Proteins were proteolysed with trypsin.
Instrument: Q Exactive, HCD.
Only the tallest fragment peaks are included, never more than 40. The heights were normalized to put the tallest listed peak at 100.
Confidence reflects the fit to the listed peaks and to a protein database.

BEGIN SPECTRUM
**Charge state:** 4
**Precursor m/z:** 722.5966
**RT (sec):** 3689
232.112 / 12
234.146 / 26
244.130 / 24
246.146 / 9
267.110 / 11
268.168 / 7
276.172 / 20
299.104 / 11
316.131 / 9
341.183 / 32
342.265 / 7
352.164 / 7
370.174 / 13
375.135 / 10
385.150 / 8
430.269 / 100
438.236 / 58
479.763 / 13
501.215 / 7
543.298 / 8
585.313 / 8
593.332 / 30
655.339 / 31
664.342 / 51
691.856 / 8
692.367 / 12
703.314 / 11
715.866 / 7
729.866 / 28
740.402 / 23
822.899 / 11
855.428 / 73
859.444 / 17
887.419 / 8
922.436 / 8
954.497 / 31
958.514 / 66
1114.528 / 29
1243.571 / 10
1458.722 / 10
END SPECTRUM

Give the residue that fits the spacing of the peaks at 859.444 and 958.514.
That is a gap of 99.070, so it matches valine (V) (residue mass 99.068).

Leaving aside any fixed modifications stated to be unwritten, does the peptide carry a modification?
Yes, the peptide bears carbamidomethylation on C16.

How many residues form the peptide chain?
The peptide is 24 residues long.

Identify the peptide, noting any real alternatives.
HETLLHQVPNTGMWEC[+57.0215]VDFYPVSK
How sure: secure, 99%

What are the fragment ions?
y2	234.146
y4	430.269
y5	593.332
y6	740.402
y7	855.428
y8	954.497
y9	1114.528
y10	1243.571
b2	267.110
b7	859.444
b8	958.514
b8^2	479.763
b10^2	585.313
b12^2	664.342
b13	1458.722
b13^2	729.866
b14^2	822.899
b15^2	887.419
b12-H2O^2	655.339
WE internal	316.131
PNTG internal	370.174
C[+57.0215]VD internal	375.135
PNTGM internal	501.215

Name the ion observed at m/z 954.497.
Identity of m/z 954.497: y8 - the last 8 residues (VDFYPVSK), charge 1+.

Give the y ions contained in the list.
y2, y4, y5, y6, y7, y8, y9 and y10.

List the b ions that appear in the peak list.
b2, b7, b8, b10, b12, b13, b14 and b15.